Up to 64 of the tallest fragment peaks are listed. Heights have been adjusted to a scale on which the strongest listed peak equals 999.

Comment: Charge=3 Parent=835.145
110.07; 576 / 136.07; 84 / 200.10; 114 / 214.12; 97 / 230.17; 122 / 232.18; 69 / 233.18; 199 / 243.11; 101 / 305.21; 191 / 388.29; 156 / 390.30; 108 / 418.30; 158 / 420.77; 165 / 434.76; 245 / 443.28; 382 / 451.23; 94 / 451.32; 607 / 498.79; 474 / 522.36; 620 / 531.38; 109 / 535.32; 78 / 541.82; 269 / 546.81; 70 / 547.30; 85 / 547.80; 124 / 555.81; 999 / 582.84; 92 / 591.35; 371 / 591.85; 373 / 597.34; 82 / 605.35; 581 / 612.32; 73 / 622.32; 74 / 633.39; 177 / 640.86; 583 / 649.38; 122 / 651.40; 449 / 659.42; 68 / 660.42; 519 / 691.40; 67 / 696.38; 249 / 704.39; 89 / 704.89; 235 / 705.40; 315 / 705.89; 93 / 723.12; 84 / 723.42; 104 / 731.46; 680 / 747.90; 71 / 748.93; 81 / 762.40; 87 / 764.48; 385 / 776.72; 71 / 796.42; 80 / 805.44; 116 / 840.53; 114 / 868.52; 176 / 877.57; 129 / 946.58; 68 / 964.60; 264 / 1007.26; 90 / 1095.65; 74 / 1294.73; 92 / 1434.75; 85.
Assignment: (tmtpro)-ILEAHQNVAQMSLIEAK(tmtpro)
P(correct): 0.99
Formula: C98[13C]14H189N25[15N]4O32S | Theoretical neutral mass: 2502.4125 Da | Explained intensity: 71% | Bond coverage: 16 of 16 | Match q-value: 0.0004 | Protein's organism: Homo sapiens | Residues whose order the peaks leave open: none
Peak assignments:
* 451.32 = y1
* 522.36 = y2
* 651.40 = y3
* 764.48 = y4
* 877.57 = y5
* 964.60 = y6
* 1095.65 = y7
* 1294.73 = y9
* 418.30 = b1
* 531.38 = b2
* 660.42 = b3
* 731.46 = b4
* 868.52 = b5
* 434.76 = b5²⁺
* 498.79 = b6²⁺
* 555.81 = b7²⁺
* 605.35 = b8²⁺
* 640.86 = b9²⁺
* 704.89 = b10²⁺
* 633.39 = y3-H2O
* 946.58 = y6-H2O
* 546.81 = b7-H2O²⁺
* 547.30 = b7-NH3²⁺
* 696.38 = b10-NH3²⁺
* 390.30 = a1
* 840.53 = a5
* 200.10 = int(AQ)
* 214.12 = int(NV)
* 243.11 = int(QN)
* 451.23 = int(LEAH)
* 110.07 = immonium H
* 305.21 = whole tag
* 705.40 = b10²⁺ isotope

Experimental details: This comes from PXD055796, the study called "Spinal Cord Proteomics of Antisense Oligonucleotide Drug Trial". Species: Homo sapiens. Recorded for this sample: run type: fraction series; material: spinal cord tissue; extract: high-pH reversed-phase peptide fraction; fraction: 05. Proteolysis: trypsin. Acquired on Orbitrap Astral with HCD.